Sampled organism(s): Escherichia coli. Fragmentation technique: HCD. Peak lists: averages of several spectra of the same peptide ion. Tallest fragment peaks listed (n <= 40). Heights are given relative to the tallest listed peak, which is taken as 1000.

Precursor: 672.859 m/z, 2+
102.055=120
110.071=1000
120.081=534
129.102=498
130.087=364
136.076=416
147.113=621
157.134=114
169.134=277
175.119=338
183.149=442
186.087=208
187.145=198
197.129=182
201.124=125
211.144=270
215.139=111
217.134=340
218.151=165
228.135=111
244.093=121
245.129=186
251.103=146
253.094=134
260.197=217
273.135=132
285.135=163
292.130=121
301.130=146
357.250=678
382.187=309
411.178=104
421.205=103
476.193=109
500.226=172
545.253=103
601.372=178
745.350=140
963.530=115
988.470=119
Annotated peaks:
* 147.11 = y1 +K
* 260.20 = y2 +L
* 357.25 = y3 +P
* 601.37 = y5 +PF
* 963.53 = y8 +YQA
* 245.13 = b2 +PF
* 382.19 = b3 +H
* 545.25 = b4 +Y
* 421.21 = b7++ +QAP
* 988.47 = b8 +F
* 129.10 = y1-H2O
* 130.09 = y1-NH3
* 217.13 = a2
* 183.15 = int PL-CO
* 211.14 = int PL
* 273.14 = int HY-CO
* 285.14 = int FH
* 292.13 = int YQ
* 301.13 = int HY
* 500.23 = int HYQA
* 110.07 = H immonium
* 120.08 = F immonium
* 136.08 = Y immonium
Candidates, best first:
- PFHYQAPFPLK (0.99)
From protein: Fumarate hydratase class I, aerobic (fumA, P0AC33); Residues: 5-15; Organism: Escherichia coli